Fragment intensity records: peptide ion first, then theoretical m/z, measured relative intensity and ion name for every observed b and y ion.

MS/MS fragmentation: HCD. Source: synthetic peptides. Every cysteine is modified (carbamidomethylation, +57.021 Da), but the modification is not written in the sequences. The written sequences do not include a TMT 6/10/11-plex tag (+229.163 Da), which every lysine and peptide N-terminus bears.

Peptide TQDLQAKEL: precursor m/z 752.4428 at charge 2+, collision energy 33
331.218 30 b1
459.276 16 b2
574.303 100 b3
618.402 18 y3
622.374 48 b7^2
686.895 70 b8^2
687.387 53 b4
689.440 23 y4
815.446 19 b5
817.498 15 y5
886.483 10 b6
930.582 40 y6
1045.609 9 y7
1173.668 11 y8

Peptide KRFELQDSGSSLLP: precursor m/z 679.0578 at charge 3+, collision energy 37
116.071 100 y1
229.155 14 y2
294.218 1 b1^2
510.324 8 b4^2
566.866 3 b5^2
587.428 2 b1
630.895 9 b6^2
688.409 67 b7^2
731.925 8 b8^2
760.435 19 b9^2
803.951 33 b10^2
847.467 97 b11^2
904.009 36 b12^2
960.551 6 b13^2

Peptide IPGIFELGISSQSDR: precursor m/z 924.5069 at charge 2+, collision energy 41
175.119 70 y1
290.146 5 y2
343.254 100 b1
377.178 7 y3
440.307 3 b2
497.328 14 b3
505.237 6 y4
592.269 9 y5
610.413 14 b4
679.301 15 y6
757.481 6 b5
792.385 6 y7
849.406 25 y8
886.524 12 b6
962.490 30 y9
999.608 3 b7
1056.629 8 b8
1091.533 11 y10
1238.601 15 y11
1351.685 3 y12
1408.707 6 y13
1505.759 51 y14

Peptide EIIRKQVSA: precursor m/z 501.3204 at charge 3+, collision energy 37
177.087 48 y2
276.155 3 y3
359.213 47 b1
371.245 16 b4^2
459.290 3 y6^2
472.297 100 b2
515.832 11 y7^2
549.874 28 b5^2
572.374 47 y8^2
585.381 29 b3
613.903 3 b6^2
741.482 3 b4
761.472 9 y5

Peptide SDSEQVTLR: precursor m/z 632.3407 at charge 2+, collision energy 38
175.119 100 y1
288.203 11 y2
317.202 11 b1
389.251 9 y3
432.229 53 b2
488.319 6 y4
519.261 15 b3
616.378 21 y5
648.304 41 b4
745.420 4 y6
776.362 67 b5
832.452 47 y7
875.431 30 b6
947.479 10 y8
976.478 25 b7

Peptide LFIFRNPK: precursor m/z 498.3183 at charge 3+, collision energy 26
237.168 19 y2^2
294.189 8 y3^2
343.254 18 b1
376.276 21 y1
445.774 6 y5^2
453.792 100 b5^2
473.328 94 y2
490.323 18 b2
502.316 16 y6^2
510.813 77 b6^2
575.850 55 y7^2
587.371 55 y3
603.407 46 b3
750.475 16 b4

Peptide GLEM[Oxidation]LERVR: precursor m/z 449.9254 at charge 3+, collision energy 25
175.119 56 y1
215.648 54 y3^2
274.187 11 y2
280.169 4 y4^2
287.192 6 b1
336.711 9 y5^2
400.276 31 b2
410.229 46 y6^2
529.318 100 b3
537.794 30 b7^2
559.331 6 y4
587.329 35 b8^2
672.415 6 y5
676.354 29 b4
789.438 5 b5
918.480 12 b6

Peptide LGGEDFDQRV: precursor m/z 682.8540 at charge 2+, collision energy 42
118.086 2 y1
274.187 5 y2
343.254 20 b1
400.276 9 b2
402.246 100 y3
457.297 7 b3
483.220 1 y8^2
517.273 3 y4
586.340 14 b4
624.315 2 b9^2
664.341 12 y5
701.367 52 b5
779.368 2 y6
848.435 4 b6
963.462 26 b7
965.432 3 y8
1022.454 5 y9
1091.521 3 b8

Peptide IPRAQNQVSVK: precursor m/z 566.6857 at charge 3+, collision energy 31
298.708 8 b3^2
334.226 5 b4^2
343.254 40 b1
376.276 59 y1
398.256 4 b5^2
455.277 13 b6^2
475.344 19 y2
516.306 3 y7^2
519.306 37 b7^2
562.376 80 y3
568.841 29 b8^2
612.357 24 b9^2
661.445 29 y4
661.891 12 b10^2
678.401 100 y10^2
789.503 8 y5
903.546 5 y6
1037.605 5 b7

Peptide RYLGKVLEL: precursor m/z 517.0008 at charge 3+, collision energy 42
132.102 62 y1
193.639 49 b1^2
261.145 20 y2
275.171 16 b2^2
360.224 15 b4^2
374.229 3 y3
386.271 25 b1
473.297 92 y4
538.853 100 b5^2
549.335 5 b2
582.365 5 y8^2
588.387 79 b6^2
644.929 31 b7^2
662.419 8 b3
709.450 15 b8^2
719.440 41 b4
887.576 11 y6
1163.724 7 y8

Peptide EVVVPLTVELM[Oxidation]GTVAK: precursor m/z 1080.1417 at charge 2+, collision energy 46
359.213 77 b1
376.276 16 y1
447.313 16 y2
458.281 100 b2
546.381 9 y3
557.350 85 b3
647.429 4 y4
656.418 38 b4
704.450 8 y5
753.471 1 b5
866.555 2 b6
967.603 2 b7
1195.714 1 b9

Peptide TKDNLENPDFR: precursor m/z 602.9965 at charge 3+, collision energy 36
175.119 10 y1
322.187 100 y2
331.218 2 b1
344.742 1 b2^2
402.255 31 b3^2
459.276 13 b4^2
515.818 9 b5^2
534.267 4 y4
580.340 24 b6^2
637.361 32 b7^2
648.310 5 y5
685.888 5 b8^2
738.886 2 y10^2
743.401 72 b9^2
777.353 3 y6
816.935 4 b10^2
917.546 1 b4
1004.480 8 y8
1159.672 2 b6